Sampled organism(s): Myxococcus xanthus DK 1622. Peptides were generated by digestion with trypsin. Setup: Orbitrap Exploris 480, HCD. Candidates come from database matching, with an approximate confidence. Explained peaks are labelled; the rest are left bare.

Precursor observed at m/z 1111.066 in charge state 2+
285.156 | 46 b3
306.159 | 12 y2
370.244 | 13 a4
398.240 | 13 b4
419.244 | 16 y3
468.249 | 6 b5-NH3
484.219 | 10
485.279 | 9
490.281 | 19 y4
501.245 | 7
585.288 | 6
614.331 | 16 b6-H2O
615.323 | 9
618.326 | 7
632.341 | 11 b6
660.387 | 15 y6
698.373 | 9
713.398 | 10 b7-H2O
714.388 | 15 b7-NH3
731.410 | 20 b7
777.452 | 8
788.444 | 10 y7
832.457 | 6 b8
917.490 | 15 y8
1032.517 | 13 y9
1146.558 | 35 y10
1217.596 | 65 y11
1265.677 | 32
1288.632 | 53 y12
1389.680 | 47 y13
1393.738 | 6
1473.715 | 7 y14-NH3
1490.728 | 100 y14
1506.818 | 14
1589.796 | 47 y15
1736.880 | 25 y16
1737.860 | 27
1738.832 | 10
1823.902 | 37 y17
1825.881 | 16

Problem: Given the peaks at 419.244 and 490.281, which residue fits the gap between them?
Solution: gap=71.037; residue=alanine (A); residue mass=71.037

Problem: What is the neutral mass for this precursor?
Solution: Multiplying (m/z − 1.00728) by 2 gives a neutral mass of 2220.117 Da.

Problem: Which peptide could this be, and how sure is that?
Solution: GLNISFVTTAANDEQGLALMR
Match confidence: confident, 99%
Apparently also in the isolation window: SSVLDTILQPDLYPELYKK/2 at m/z 1111.60, with y6 777.45, y10 1265.68, y11 1393.74, y12 1506.82